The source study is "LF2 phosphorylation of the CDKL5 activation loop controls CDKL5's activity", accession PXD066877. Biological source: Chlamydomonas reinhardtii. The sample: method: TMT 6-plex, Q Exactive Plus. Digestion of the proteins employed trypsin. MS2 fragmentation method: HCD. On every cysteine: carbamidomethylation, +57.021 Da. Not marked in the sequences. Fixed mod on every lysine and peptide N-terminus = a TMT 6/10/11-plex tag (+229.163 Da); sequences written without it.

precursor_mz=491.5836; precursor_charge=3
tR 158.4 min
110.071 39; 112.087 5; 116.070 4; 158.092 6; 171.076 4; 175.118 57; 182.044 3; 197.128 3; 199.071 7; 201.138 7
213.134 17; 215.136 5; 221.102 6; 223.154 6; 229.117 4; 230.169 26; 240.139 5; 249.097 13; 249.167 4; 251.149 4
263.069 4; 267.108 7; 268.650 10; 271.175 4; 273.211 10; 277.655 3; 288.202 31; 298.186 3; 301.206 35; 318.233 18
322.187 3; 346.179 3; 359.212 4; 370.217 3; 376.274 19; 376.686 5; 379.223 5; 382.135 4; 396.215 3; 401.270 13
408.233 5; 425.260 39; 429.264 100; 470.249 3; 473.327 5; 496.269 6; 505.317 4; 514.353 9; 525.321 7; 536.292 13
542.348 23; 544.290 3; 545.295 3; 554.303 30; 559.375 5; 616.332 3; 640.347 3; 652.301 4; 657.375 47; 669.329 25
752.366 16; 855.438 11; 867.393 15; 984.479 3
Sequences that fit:
* AQLDM[Oxidation]DEHIR 0.99
Modified residues: oxidation on M5
Chemical formula: C58[13C]4H102N17[15N]O21S
Calculated mass: 1471.7292 Da
Intensity explained: 82%
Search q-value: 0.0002
Protein match: Trichohyalin-plectin-homology domain-containing protein (CHLRE_14g629200v5, A8IUX7)
Stretches of unproven order: none
Peak annotations: 429.264 b(2), 175.118 y(1), 657.375 b(4), 425.260 y(3), 110.071 immonium H, 301.206 b(1), 288.202 y(2), 554.303 y(4), 230.169 whole tag, 669.329 y(5), 542.348 b(3), 213.134 y(3)²⁺, 752.366 y(6)-CH4SO, 867.393 y(7)-CH4SO, 536.292 y(4)-H2O, 401.270 a(2), 249.097 internal-EH-H2O, 855.438 b(6)-CH4SO, 273.211 a(1), 268.650 y(4)-H2O²⁺, 514.353 a(3), 267.108 internal-EH, 525.321 b(3)-NH3, 158.092 y(1)-NH3, 223.154 internal-HI-CO, 408.233 y(3)-NH3, 112.087 immonium R-NH3, 229.117 internal-LD, 382.135 internal-DEH, 251.149 internal-HI, 652.301 y(5)-NH3, 271.175 y(2)-NH3, 263.069 internal-DM[Oxidation], 640.347 b(4)-NH3, 984.479 b(7)-CH4SO, 277.655 y(4)²⁺, 470.249 precursor-CH4SO³⁺